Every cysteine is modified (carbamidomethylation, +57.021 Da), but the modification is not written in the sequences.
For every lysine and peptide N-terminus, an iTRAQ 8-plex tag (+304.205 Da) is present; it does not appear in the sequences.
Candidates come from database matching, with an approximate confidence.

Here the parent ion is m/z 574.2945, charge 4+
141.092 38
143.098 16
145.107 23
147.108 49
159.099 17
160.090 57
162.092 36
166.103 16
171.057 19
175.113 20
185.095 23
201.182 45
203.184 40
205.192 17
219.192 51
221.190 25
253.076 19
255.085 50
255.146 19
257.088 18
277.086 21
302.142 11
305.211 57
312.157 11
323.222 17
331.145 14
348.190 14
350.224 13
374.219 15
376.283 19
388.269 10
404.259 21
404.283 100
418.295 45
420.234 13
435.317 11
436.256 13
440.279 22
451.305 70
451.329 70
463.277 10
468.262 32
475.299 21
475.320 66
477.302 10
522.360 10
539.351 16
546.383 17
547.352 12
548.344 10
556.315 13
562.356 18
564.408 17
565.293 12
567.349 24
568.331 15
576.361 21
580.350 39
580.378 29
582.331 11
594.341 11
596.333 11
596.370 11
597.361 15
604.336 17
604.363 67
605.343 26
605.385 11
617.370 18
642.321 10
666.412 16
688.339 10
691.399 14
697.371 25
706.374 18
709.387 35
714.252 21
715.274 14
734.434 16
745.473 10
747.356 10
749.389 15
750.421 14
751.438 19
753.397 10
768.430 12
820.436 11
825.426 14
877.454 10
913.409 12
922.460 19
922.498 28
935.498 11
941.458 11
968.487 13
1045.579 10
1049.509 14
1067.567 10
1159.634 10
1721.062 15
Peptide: VAEFTTNLM[Oxidation]EEEEK
Match probability: 90%
Modifications: oxidation on M9
Elemental formula: C85[13C]14H160N22[15N]2O35S
Calculated mass: 2293.1609 Da
Explained intensity: 16%
Bond coverage: 5 of 13
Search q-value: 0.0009
Taxon: Mus musculus
Residues the ladder does not order: T5-N7, L8-K14
Interpreted peaks: {"b(1)": 404.283, "b(2)": 475.320, "b(3)": 604.363, "b(4)": 751.438, "b(7)": 1067.567, "y(2)-H2O": 562.356, "y(3)-H2O": 691.399, "y(4)-H2O": 820.436, "a(1)": 376.283, "a(3)": 576.361}

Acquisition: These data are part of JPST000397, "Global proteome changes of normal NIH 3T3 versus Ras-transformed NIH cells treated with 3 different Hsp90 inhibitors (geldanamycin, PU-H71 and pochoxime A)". The sample was obtained from Mus musculus. The sample: material: cultured fibroblast cells; time: 24 h treatment; medium: DMEM with 10% fetal bovine serum; mixed in run: normal NIH-3T3 and Ras-transformed NIH-3T3 cells treated with vehicle (DMSO), geldanamycin, PU-H71 or pochoxime A. The enzyme used for digestion was trypsin. Acquisition instrument: TripleTOF 5600.